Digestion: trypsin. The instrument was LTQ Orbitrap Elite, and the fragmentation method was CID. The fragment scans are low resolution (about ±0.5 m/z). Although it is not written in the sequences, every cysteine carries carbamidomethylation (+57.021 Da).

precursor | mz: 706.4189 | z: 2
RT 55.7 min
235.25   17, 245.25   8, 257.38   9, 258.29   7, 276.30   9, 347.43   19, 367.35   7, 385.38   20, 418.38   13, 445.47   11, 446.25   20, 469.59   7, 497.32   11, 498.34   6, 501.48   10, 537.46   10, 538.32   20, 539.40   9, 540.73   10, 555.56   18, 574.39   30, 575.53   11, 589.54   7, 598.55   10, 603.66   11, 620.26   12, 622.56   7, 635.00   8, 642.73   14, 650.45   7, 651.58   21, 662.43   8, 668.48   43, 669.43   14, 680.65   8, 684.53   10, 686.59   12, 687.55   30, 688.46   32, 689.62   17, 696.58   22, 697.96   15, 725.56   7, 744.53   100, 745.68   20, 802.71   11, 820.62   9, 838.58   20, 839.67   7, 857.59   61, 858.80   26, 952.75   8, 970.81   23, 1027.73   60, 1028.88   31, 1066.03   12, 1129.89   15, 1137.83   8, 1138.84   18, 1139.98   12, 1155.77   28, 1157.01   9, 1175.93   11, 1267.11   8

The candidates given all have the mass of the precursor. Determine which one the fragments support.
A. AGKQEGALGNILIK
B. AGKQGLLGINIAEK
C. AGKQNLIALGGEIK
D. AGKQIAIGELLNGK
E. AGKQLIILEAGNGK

Candidate B, AGKQGLLGINIAEK. The counts of b and y ions that match are 5 for A, 18 for B, 8 for C, 6 for D and 9 for E.

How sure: 99%
Ions assigned: 276.30 (y2), 347.43 (y3), 574.39 (y5), 687.55 (y6), 744.53 (y7), 857.59 (y8), 970.81 (y9), 1027.73 (y10), 1155.77 (y11), 642.73 (y12(2+)), 257.38 (b3), 385.38 (b4), 555.56 (b6), 668.48 (b7), 725.56 (b8), 838.58 (b9), 1137.83 (y11-H2O), 367.35 (b4-H2O), 537.46 (b6-H2O), 538.32 (b6-NH3), 650.45 (b7-H2O), 651.58 (b7-NH3), 820.62 (b9-H2O), 539.40 (b6-NH3 isotope), 575.53 (y5 isotope), 669.43 (b7 isotope), 745.68 (y7 isotope), 1028.88 (y10 isotope)